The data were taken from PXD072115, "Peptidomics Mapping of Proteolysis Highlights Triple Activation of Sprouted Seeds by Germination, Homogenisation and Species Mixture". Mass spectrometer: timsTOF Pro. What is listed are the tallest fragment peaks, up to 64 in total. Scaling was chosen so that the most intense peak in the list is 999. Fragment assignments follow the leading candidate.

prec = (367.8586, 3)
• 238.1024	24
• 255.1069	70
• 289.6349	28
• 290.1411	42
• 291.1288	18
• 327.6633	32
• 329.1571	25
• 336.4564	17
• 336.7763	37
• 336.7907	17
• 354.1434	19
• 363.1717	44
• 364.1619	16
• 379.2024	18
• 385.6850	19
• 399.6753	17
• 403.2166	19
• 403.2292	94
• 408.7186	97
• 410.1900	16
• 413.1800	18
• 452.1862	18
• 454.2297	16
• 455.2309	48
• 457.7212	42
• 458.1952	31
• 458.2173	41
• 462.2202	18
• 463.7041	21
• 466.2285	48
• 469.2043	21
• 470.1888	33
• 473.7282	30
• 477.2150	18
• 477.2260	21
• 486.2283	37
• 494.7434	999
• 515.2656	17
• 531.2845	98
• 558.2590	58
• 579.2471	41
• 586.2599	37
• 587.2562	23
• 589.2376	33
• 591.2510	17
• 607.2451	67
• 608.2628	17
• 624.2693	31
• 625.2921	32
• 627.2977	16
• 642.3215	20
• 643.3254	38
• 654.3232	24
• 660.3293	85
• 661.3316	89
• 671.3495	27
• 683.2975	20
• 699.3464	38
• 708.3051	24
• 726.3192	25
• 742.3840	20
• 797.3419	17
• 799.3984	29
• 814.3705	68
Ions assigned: 290.1411 is y2 +DR | 403.2292 is y3 +L | 531.2845 is y4 +Q | 660.3293 is y5 +E | 408.7186 is y6++ +R | 466.2285 is y7++ +D | 494.7434 is y8++ +G | 699.3464 is b6 | 642.3215 is y5-H2O | 799.3984 is y6-NH3 | 457.7212 is y7-NH3++ | 486.2283 is y8-NH3++ | 455.2309 is b8-H2O++ | 671.3495 is a6 | 329.1571 is int(GDR) | 458.1952 is int(GDRE)
Candidate sequences: {"LGDREQLDR": "99%"}
Mods: none
Formula: C44H76N16O17
Error: -3.1 ppm
Intensity explained: 56%
Cleavages seen: 7 of 8
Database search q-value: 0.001
Protein: Seed biotin-containing protein SBP65 (LOC101504303, A0A1S2XET4)
Protein's organism: Cicer arietinum
Observed mass: 1100.554 Da